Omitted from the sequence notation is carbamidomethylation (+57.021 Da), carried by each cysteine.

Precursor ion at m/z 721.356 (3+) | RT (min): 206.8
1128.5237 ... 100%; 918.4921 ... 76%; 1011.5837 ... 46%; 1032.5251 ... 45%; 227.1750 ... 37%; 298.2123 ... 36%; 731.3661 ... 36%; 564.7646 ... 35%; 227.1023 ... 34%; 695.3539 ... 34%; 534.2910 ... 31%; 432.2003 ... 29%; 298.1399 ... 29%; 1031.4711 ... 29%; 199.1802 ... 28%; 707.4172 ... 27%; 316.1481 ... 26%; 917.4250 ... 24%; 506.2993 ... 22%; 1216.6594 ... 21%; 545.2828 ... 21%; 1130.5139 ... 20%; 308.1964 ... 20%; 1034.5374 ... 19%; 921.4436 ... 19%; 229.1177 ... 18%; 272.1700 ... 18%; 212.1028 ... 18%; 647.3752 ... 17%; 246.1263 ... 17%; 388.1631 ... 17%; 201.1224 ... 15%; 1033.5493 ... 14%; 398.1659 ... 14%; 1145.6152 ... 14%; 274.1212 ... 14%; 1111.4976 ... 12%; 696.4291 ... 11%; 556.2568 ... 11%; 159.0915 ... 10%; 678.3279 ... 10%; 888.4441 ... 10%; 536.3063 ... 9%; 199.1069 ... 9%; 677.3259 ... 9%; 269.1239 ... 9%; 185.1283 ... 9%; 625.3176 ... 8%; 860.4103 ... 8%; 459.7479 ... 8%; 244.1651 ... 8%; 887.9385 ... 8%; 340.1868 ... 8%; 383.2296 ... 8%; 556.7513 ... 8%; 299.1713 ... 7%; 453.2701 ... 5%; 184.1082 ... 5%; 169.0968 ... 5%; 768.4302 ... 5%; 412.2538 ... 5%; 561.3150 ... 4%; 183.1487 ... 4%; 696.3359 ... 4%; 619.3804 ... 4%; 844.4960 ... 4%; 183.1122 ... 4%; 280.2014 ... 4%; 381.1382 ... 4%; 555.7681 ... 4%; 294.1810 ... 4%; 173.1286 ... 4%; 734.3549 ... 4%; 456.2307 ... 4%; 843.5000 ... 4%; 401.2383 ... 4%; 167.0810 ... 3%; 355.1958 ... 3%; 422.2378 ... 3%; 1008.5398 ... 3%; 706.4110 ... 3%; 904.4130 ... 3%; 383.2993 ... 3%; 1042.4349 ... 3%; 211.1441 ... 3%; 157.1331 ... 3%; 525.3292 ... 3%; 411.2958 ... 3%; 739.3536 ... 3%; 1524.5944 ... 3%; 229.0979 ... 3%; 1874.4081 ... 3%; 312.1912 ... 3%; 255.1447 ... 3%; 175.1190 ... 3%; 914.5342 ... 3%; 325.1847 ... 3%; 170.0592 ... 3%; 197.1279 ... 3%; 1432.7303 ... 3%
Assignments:
159.09: W immonium
175.12: y1
246.13: a2
255.14: y2-NH3
269.12: int. PNG
272.17: y2
274.12: b2
308.20: int. PPL
325.18: int. LNP
340.19: int. LPE
388.16: b3
398.17: int. PNGE
422.24: int. LNPP
432.20: y3
453.27: int. LPEI
534.29: int. PPLPE
545.28: y4
555.77: y9-H2O²⁺
556.26: y9-NH3²⁺
564.76: y9²⁺
647.38: int. PPLPEI
678.33: b6-NH3
695.35: b6
731.37: y5
734.35: y12²⁺
860.41: y6
887.94: y15²⁺
888.44: y15²⁺ 13C
904.41: b8-NH3
917.43: y7
921.44: b8
1031.47: y8
1034.54: b9
1111.50: y9-NH3
1128.52: y9
Proposed sequence: CLNPPLPEIPNGEWLCPR (near certain)
Chemical formula: C96H148N26O27S2 | Calculated monoisotopic mass: 2161.0449 Da | Precursor neutral mass: 2161.046 Da

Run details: Material from Homo sapiens was analysed. MS2 fragmentation method: HCD.